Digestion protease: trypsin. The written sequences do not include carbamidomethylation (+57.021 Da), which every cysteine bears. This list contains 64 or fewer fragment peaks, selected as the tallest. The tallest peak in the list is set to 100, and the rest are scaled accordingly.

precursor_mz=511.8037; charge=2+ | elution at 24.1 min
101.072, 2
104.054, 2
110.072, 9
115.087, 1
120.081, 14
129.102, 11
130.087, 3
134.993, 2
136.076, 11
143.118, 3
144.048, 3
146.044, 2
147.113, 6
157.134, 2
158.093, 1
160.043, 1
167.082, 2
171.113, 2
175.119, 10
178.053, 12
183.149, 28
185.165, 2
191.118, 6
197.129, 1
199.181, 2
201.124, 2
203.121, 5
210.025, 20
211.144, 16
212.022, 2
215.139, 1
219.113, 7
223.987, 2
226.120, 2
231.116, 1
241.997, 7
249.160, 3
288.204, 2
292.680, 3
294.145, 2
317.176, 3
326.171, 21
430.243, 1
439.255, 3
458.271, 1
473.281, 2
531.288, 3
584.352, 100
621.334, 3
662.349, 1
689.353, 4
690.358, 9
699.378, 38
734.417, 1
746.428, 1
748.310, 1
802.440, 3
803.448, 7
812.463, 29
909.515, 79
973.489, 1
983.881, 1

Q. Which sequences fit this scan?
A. IPLDPQLAR [99%]

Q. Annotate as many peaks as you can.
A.
Imm-Q	101.072
y1-NH3	158.093
y1	175.119
a2	183.149
b2	211.144
internal-PQ	226.120
y5^2+	292.680
internal-PLD	326.171
b4	439.255
y5	584.352
y6	699.378
y7	812.463
y8	909.515

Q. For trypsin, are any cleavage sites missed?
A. Zero.

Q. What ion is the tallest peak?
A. The signal at m/z 584.352 corresponds to y5, namely the last 5 residues (PQLAR), charge 1+.